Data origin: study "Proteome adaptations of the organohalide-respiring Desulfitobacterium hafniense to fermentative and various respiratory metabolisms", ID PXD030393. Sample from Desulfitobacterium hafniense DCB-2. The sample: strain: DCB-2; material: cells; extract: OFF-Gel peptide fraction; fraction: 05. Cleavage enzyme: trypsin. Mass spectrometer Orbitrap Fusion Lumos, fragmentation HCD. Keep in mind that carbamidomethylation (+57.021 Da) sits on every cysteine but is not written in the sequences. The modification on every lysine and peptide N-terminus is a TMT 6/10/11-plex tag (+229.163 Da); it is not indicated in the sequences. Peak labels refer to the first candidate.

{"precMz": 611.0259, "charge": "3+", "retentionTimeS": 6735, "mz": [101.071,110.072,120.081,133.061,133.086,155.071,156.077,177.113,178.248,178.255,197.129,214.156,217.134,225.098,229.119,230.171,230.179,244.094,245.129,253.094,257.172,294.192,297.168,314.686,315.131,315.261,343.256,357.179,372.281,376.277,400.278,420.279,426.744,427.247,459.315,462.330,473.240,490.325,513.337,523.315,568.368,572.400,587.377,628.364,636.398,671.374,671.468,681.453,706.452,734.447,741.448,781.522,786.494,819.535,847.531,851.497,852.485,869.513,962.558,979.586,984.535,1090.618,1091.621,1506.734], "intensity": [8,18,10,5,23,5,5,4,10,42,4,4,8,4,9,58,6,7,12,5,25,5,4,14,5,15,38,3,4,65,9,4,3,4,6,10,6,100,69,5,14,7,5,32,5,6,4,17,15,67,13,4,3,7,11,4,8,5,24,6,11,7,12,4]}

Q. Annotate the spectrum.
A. 376.277 y1, 513.337 y2, 257.172 y2^2+, 628.364 y3, 314.686 y3^2+, 741.448 y4, 869.513 y5, 984.535 y6, 671.374 y9^2+, 343.256 b1, 490.325 b2, 587.377 b3, 734.447 b4, 847.531 b5, 962.558 b6, 1090.618 b7, 851.497 y5-H2O, 852.485 y5-NH3, 426.744 y5-NH3^2+, 315.261 a1, 462.330 a2, 706.452 a4, 819.535 a5, 217.134 internal-FP-CO, 225.098 internal-DH-CO, 229.119 internal-ID, 244.094 internal-DQ, 245.129 internal-FP, 253.094 internal-DH, 357.179 internal-IDQ, 473.240 internal-PFID, 101.071 imm Q, 110.072 imm H, 120.081 imm F, 230.171 intact tag

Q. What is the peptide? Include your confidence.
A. LFPFIDQIDHK [very strong, 99%]

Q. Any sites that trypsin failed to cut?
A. Missed cleavages: none.

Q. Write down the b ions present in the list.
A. b1, b2, b3, b4, b5, b6 and b7.

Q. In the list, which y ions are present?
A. y1, y2, y3, y4, y5, y6 and y9.

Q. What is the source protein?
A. Radical SAM domain protein (Dhaf_4173, B8FTT9), residues 207 to 217.